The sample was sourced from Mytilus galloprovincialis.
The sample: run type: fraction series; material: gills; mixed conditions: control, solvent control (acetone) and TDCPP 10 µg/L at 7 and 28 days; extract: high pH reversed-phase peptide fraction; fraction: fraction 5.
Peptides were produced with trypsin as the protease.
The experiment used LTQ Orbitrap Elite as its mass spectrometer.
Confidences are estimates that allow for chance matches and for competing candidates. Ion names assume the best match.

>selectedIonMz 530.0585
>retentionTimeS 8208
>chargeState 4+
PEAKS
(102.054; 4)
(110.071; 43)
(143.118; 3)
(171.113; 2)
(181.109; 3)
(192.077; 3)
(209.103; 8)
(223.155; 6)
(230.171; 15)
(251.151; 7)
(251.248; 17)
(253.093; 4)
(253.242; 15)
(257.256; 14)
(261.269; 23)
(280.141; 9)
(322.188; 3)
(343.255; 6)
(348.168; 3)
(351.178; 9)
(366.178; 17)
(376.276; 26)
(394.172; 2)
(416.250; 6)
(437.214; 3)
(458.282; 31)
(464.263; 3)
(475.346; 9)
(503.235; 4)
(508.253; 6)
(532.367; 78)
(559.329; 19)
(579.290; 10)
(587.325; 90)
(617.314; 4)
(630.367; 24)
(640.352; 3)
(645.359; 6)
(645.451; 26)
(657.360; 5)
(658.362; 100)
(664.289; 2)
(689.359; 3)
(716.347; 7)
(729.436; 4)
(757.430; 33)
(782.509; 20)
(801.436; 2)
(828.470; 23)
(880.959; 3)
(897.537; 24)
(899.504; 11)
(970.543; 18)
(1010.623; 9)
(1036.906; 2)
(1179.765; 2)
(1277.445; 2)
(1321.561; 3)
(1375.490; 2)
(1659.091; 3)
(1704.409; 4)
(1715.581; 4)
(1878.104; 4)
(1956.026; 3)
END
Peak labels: y1 +K(+229.16) at 376.276; y2 +V at 475.346; y3 +G at 532.367; y4 +L at 645.451; y5 +H at 782.509; y6 +D at 897.537; y7 +L at 1010.623; b1 +(+229.16)-L at 343.255; b2 +D at 458.282; b3 +E at 587.325; b4 +A at 658.362; b5 +V at 757.430; b6 +A at 828.470; b7 +A at 899.504; b8 +A at 970.543; b4-18 at 640.352; a3 at 559.329; a4 at 630.367; a5 at 729.436; internal AV-28 at 143.118; internal AV at 171.113; internal AH-28 at 181.109; internal AH at 209.103; internal HL-28 at 223.155; internal HL at 251.151; internal DH at 253.093; internal AAH at 280.141; internal AHL at 322.188; internal AAAH at 351.178; internal HLD at 366.178; internal AHLD at 437.214; internal HLDH at 503.235; imm E at 102.054; imm H at 110.071; tag ion at 230.171
Assignment: (+229.16)-LDEAVAAAHLDHLGVK(+229.16), 0.99
Mods: a TMT 6/10/11-plex tag on the N-terminus and a TMT 6/10/11-plex tag on K16
Molecular formula: C89[13C]8H159N23[15N]2O27
Calculated monoisotopic mass: 2116.2046 Da
Precursor error: +0.1 ppm
Intensity explained: 81%
Bond coverage: 15 of 15
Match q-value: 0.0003